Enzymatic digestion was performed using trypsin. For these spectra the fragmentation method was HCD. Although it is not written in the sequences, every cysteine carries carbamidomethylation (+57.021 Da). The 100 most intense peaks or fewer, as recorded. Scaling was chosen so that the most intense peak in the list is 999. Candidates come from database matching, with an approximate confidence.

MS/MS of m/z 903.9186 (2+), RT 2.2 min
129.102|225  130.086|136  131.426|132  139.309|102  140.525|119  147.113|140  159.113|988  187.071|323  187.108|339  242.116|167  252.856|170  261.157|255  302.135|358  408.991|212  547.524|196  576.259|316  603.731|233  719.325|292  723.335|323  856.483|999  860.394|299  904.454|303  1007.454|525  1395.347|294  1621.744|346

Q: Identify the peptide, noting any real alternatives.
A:
1. SVDAGEQIFHFEGENK (prob. 99%)

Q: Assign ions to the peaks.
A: y1-H2O+ = 129.102, y1-NH3+ = 130.086, y1+ = 147.113, a2+ = 159.113, int(DA) = 187.071, b2+ = 187.108, y2+ = 261.157, b3+ = 302.135, y5+ = 576.259, y6+ = 723.335, y7+ = 860.394, y8+ = 1007.454

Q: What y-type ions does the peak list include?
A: y1, y2, y5, y6, y7 and y8.

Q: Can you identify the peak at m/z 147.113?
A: You are looking at y1+ at m/z 147.113, which corresponds to the last residue (K), charge 1+.

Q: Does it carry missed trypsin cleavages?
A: Missed sites: 0.